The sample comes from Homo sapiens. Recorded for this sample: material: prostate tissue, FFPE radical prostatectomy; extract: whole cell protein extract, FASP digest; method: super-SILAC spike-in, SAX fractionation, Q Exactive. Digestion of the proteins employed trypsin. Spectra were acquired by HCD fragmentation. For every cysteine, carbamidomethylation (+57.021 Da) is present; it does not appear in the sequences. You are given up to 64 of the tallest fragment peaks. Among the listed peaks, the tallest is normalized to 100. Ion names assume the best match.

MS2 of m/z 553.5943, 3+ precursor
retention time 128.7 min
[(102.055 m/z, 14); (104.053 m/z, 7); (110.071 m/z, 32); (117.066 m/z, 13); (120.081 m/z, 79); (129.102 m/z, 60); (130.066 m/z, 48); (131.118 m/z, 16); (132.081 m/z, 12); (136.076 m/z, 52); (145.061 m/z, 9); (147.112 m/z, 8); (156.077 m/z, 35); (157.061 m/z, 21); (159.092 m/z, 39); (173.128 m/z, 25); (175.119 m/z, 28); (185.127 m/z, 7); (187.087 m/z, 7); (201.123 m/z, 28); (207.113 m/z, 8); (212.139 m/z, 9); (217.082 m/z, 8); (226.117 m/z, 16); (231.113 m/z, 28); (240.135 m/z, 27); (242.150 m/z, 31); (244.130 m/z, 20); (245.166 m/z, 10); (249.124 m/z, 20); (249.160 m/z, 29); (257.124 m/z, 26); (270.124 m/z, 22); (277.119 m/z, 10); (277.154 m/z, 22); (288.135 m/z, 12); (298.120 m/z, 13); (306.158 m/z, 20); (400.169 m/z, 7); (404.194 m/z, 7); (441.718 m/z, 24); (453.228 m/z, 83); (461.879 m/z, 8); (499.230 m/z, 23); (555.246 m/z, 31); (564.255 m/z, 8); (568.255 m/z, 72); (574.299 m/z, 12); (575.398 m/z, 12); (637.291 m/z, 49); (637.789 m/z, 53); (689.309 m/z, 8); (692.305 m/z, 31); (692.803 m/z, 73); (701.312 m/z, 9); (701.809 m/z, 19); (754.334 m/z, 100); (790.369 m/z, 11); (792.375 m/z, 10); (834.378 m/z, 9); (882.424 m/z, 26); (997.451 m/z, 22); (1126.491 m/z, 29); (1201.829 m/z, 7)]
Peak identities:
y5: 754.33
y3: 453.23
immonium F: 120.08
y10-NH3++: 692.80
y4: 568.26
y9++ M+1: 637.79
y9++: 637.29
immonium W: 159.09
y10-H2O++: 692.31
LQ internal: 242.15
y8-NH3++: 555.25
y8: 1126.49
SL internal: 201.12
y1: 175.12
b3-H2O: 240.14
y6: 882.42
SL-CO internal: 173.13
y6++: 441.72
y7++: 499.23
y7: 997.45
FE-CO internal: 249.12
DK internal: 244.13
y2: 306.16
immonium E: 102.06
a2: 117.07
FE internal: 277.12
y12-H2O++: 792.38
b2: 145.06
y10++: 701.31
immonium M: 104.05
Top candidate: GSLQFEDKWDFMR
Estimated confidence: 99%
Also possible: nothing close
Calculated mass: 1657.7559 Da
Matched intensity: 62%
Backbone bonds with an ion: 11 of 12
Protein's organism: Homo sapiens
Observed mass: 1657.761 Da
Order taken from the database: G1-S2